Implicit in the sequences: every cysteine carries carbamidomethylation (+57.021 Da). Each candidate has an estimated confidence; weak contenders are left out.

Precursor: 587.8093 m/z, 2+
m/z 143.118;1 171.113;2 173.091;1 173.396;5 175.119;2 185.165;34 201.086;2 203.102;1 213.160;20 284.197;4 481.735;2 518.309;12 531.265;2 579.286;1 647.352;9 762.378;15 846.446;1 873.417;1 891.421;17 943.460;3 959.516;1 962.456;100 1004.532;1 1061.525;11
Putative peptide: IVAEDQ(deam)PFVR
Posterior probability: 99%
Chemical formula: C53H83N13O17; Calculated mass: 1173.6030 Da; Error: +0.9 ppm; Protein: Threonine--tRNA ligase (thrZ, A0A0D8FXE8); Location: 124-133; Observed mass: 1173.604 Da; Order not shown by the fragments: P7-V9
Annotated peaks: y1 175.12 | y4 518.31 | y5 647.35 | y6 762.38 | y7 891.42 | y8 962.46 | y8++ 481.74 | y9 1061.53 | y9++ 531.27 | b2 213.16 | b3 284.20 | y7-H2O 873.42 | a2 185.17 | VA-CO internal 143.12 | VA internal 171.11 | AE-CO internal 173.09 | AE internal 201.09

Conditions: Sample species: Ferrimicrobium acidiphilum DSM 19497. Experimental condition: run type: fraction series; strain: DSM 19497; material: cells; fraction: basic reverse phase fraction 05. Protease for the digest: trypsin. MS2 spectra: HCD, acquired on Orbitrap Fusion.